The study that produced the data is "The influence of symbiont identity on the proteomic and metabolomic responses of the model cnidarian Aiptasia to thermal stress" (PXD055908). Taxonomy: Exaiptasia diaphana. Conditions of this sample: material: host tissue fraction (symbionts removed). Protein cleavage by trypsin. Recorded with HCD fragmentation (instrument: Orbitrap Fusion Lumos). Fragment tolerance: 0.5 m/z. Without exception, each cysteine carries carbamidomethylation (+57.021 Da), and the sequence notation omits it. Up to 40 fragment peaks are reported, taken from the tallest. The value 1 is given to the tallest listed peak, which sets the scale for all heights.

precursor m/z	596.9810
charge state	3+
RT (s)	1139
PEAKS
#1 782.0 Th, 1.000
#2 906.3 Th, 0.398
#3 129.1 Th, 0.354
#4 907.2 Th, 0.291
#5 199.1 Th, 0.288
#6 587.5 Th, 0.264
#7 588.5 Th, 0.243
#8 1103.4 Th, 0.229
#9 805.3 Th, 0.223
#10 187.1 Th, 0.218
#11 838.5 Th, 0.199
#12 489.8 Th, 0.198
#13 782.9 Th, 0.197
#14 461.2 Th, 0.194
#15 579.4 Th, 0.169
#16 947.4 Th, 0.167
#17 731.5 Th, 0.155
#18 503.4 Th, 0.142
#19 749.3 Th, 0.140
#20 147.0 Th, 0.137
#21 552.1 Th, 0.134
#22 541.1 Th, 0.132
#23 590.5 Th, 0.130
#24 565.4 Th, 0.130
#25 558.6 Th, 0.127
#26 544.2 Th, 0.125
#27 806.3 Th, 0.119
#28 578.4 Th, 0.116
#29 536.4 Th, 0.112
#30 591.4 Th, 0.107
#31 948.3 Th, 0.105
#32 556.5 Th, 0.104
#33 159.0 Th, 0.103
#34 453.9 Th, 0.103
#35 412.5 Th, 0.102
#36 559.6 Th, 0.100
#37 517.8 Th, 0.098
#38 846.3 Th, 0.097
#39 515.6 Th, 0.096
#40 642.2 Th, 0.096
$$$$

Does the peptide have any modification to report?
No.

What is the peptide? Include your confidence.
LLTETKPKEEQESEK 0.99

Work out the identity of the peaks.
ion	m/z
y(1) +K	147.0
y(6)	749.3
y(9) +PKE	1103.4
y(9)++	552.1
y(12)++ +ETK	731.5
y(13)++ +T	782.0
y(14)++ +L	838.5
y(1)-H2O	129.1
a(2)	199.1

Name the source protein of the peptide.
RanBD1 domain-containing protein (A0A913Y6C1), residues 151 to 165.

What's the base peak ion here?
mz=782.0; ion=y(13)++; description=the last 13 residues (TETKPKEEQESEK), charge 2+

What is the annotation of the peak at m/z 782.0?
Ion y(13)++ is the peak at m/z 782.0: the last 13 residues (TETKPKEEQESEK), charge 2+.

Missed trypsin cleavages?
The chain stayed uncut after K8, which makes 1.